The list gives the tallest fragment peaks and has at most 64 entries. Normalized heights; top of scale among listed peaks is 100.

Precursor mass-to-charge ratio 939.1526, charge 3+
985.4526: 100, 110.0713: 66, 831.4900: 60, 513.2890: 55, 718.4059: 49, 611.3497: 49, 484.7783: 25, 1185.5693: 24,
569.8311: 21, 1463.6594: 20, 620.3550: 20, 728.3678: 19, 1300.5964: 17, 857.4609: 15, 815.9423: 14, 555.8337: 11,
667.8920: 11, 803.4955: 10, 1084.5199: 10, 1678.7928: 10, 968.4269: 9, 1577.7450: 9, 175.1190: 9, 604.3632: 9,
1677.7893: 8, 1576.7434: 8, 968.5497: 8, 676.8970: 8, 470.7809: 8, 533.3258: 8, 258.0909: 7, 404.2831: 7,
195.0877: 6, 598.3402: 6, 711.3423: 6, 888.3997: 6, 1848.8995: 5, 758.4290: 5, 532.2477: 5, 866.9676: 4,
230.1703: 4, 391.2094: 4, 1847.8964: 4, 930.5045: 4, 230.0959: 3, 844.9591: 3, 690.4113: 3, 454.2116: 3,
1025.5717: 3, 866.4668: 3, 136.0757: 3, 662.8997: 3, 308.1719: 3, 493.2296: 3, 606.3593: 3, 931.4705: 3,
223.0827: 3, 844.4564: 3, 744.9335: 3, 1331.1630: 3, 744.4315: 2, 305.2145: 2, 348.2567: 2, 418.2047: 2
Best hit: (+304.21)-VEANLHGLTLYDTVPC(+57.02)PVNNER 99%
Mods: a TMTpro tag on the N-terminus and carbamidomethylation on C16 | Monoisotopic mass: 2814.4295 Da | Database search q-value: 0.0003 | Protein match: DNA damage-regulated autophagy modulator protein 2 (Dram2, Q9CR48) | Location: 237-258 | Taxon: Mus musculus | Neutral mass: 2814.436 Da
Peaks accounted for:
immonium H 110.0713
immonium Y 136.0757
y1+ 175.1190
internal HG 195.0877
internal PC(+57.02)-CO 230.0959
internal PC(+57.02) 258.0909
cleaved tag 305.2145
internal LHG 308.1719
b1+ 404.2831
y3+ 418.2047
internal VPC(+57.02)P 454.2116
b6++ 484.7783
y8++ 493.2296
b7++ 513.2890
y4+ 532.2477
b2+ 533.3258
b8++ 569.8311
b3+ 604.3632
b9-H2O++ 611.3497
b9++ 620.3550
b10-H2O++ 667.8920
b10++ 676.8970
a4+ 690.4113
y6-NH3+ 711.3423
b4+ 718.4059
y6+ 728.3678
b11++ 758.4290
a5+ 803.4955
b12++ 815.9423
b5+ 831.4900
b13-H2O++ 857.4609
b13++ 866.4668
b13++ iso1 866.9676
y7+ 888.3997
y8-NH3+ 968.4269
b6+ 968.5497
y8+ 985.4526
b7+ 1025.5717
y9+ 1084.5199
y10+ 1185.5693
y11+ 1300.5964
y12+ 1463.6594
y13+ 1576.7434
y13+ iso1 1577.7450
y14+ 1677.7893
y14+ iso1 1678.7928
y16+ 1847.8964
y16+ iso1 1848.8995

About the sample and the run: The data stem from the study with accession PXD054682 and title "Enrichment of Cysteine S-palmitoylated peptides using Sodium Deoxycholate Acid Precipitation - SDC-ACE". Species in the dataset: Acyrthosiphon pisum and Mus musculus. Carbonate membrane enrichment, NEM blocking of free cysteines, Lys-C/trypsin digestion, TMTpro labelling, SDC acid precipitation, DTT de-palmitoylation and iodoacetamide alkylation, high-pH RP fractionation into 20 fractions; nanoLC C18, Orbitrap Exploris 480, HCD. Experimental condition: material: tissue membrane protein fraction (pooled TMT mix of six tissues); tmt channels: kidney, heart, brain, liver, brown adipose tissue, white adipose tissue (2 replicates each), tissue mixture; extract: SDC-ACE enriched de-palmitoylated peptides; method: TMTpro labelling, high pH RP fractionation, Orbitrap Exploris 480, HCD; fraction: high pH fraction 05. Digestion of the proteins employed trypsin. Peptide fragmentation: HCD.